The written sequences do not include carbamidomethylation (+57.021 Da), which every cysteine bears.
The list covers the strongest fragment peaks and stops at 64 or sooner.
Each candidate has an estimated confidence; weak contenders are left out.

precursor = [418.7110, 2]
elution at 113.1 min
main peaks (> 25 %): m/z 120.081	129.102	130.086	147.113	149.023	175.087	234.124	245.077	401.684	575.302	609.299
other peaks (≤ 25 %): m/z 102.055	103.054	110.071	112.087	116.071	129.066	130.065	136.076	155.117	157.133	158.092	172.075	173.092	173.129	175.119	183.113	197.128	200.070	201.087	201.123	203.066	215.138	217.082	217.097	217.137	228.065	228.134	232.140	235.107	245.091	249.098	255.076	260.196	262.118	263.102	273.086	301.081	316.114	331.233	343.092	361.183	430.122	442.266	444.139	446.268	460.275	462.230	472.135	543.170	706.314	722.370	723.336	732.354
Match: NFDEAIK
Probability: 99%
Mods: none
Chemical formula: C37H57N9O13
Monoisotopic mass: 835.4076 Da
Mass error: -0.2 ppm
Explained intensity: 42%
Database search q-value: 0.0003
Precursor neutral mass: 835.407 Da
Order taken from the database: none
Explained peaks: 102.055 immonium E | 120.081 immonium F | 129.102 y1-H2O | 130.086 y1-NH3 | 147.113 y1 | 234.124 a2 | 245.091 b2-NH3 | 260.196 y2 | 262.118 b2 | 316.114 internal DEA | 331.233 y3 | 442.266 y4-H2O | 460.275 y4 | 575.302 y5 | 722.370 y6

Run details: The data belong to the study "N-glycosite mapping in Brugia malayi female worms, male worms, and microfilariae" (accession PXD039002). Sample: Brugia malayi. Cleavage enzyme: trypsin. The instrument was Q Exactive.